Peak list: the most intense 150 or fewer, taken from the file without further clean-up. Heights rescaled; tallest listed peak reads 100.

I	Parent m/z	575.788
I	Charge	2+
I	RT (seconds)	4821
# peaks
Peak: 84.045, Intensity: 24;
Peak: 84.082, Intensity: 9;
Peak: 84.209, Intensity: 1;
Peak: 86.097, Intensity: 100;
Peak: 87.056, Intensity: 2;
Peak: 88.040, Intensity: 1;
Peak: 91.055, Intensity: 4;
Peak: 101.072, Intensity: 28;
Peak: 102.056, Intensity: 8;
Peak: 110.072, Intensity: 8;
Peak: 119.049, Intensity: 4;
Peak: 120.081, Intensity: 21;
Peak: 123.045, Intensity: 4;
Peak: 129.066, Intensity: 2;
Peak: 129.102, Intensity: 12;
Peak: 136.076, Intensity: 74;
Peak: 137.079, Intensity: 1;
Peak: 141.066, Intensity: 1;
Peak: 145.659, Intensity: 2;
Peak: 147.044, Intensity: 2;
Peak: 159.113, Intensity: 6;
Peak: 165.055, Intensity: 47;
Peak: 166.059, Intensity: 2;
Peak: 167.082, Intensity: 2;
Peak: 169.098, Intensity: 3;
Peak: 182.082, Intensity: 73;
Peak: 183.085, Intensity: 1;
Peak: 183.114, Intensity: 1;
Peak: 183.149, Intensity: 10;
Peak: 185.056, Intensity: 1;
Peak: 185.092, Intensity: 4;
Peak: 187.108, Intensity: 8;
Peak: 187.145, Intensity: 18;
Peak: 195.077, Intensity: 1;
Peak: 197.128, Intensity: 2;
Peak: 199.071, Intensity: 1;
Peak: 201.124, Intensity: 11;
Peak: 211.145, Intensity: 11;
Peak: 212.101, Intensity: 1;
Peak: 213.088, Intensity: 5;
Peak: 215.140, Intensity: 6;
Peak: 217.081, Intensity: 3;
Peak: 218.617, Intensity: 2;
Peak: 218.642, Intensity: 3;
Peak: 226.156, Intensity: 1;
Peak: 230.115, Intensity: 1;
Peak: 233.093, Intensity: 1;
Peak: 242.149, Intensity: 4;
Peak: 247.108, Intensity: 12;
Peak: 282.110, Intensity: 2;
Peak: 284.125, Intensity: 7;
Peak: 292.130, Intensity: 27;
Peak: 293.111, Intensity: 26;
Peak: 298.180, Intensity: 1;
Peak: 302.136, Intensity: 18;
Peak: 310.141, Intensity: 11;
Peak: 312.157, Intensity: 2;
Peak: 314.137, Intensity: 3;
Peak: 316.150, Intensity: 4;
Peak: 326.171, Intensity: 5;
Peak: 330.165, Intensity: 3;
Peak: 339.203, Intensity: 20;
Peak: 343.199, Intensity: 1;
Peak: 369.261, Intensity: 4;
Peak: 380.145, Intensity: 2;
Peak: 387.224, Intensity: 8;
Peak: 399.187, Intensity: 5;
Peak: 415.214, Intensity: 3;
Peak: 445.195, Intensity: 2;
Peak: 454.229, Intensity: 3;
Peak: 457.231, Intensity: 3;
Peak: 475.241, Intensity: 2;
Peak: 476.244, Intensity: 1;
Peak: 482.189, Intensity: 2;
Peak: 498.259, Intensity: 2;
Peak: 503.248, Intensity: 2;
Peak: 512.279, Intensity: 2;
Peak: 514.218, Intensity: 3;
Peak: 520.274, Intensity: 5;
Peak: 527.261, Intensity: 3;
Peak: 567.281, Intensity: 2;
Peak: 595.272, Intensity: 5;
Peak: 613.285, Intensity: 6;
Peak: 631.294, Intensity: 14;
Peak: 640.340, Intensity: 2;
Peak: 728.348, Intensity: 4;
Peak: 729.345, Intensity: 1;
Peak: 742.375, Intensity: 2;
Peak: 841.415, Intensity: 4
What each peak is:
* 182.082 = y1 +Y
* 310.141 = y2 +Q
* 520.274 = y4 +PL
* 187.108 = b2 +VS
* 302.136 = b3 +D
* 415.214 = b4 +I
* 631.294 = b6 +TD
* 728.348 = b7 +P
* 292.130 = y2-H2O
* 293.111 = y2-NH3
* 503.248 = y4-NH3
* 169.098 = b2-H2O
* 284.125 = b3-H2O
* 498.259 = b5-H2O
* 613.285 = b6-H2O
* 159.113 = a2
* 387.224 = a4
* 183.149 = internal-PL-CO
* 185.092 = internal-DP-CO
* 187.145 = internal-IT-CO
* 197.128 = internal-IT-H2O
* 199.071 = internal-TD-H2O
* 211.145 = internal-PL
* 213.088 = internal-DP
* 215.140 = internal-IT
* 217.081 = internal-TD
* 242.149 = internal-LQ
* 312.157 = internal-DIT-H2O
* 314.137 = internal-TDP
* 316.150 = internal-SDI
* 326.171 = internal-DPL
* 330.165 = internal-DIT
* 339.203 = internal-PLQ
* 445.195 = internal-DITD
* 454.229 = internal-DPLQ
* 84.045 = imm(Q-NH3)
* 86.097 = imm(L/I)
* 88.040 = imm(D)
* 101.072 = imm(Q)
* 136.076 = imm(Y)
* 137.079 = imm(Y)+i
* 183.085 = y1+i
* 729.345 = b7+i
Interpretation: VSDITDPLQY
Probability: 0.99
Explained intensity: 72%
Precursor neutral mass: 1149.561 Da

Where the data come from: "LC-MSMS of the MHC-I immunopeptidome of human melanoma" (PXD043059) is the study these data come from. This sample is of Homo sapiens origin. These are peptides measured without any protease digest. Mass spectrometer: orbitrap.